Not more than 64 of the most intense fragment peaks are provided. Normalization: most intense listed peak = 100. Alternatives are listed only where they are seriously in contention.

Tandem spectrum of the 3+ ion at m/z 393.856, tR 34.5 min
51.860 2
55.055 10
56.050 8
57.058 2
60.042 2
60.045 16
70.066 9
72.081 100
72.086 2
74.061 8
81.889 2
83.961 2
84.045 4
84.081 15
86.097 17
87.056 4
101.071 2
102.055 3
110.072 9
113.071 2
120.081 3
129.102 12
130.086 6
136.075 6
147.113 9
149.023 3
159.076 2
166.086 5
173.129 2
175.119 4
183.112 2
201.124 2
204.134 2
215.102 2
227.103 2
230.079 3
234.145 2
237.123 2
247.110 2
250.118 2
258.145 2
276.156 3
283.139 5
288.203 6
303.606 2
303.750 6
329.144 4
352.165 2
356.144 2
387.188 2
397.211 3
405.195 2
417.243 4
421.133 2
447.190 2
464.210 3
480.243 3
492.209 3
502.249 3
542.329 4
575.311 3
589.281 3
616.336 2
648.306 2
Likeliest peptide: VDNYVSPEEK
Match probability: 0.99
Modifications: none; Molecular formula: C51H78N12O20; Monoisotopic mass: 1178.5455 Da; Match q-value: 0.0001; Stretches of unproven order: V1-D2
Annotated peaks:
ion	m/z
immonium S	60.045
immonium P	70.066
immonium V	72.081
y1++	74.061
immonium E-H2O	84.045
immonium K-NH3	84.081
immonium N	87.056
immonium E	102.055
y1-H2O	129.102
y1-NH3	130.086
immonium Y	136.075
y1	147.113
b2	215.102
int. PE	227.103
int. DN	230.079
y2-H2O	258.145
y2	276.156
b3	329.144
int. PEE	356.144
y3-H2O	387.188
y3	405.195
a4	464.210
b4	492.209
y4	502.249
y5	589.281

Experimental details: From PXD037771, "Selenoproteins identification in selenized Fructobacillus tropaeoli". Sample organism: Fructobacillus tropaeoli. Sample details: strain: CRL 2034; material: cell-free extract; medium: MRSf; time: 24 h growth; extract: size-exclusion chromatography selenium peak fraction, trypsin digest. Protein cleavage by trypsin. The instrument in this experiment was Q Exactive HF; ions were fragmented by HCD.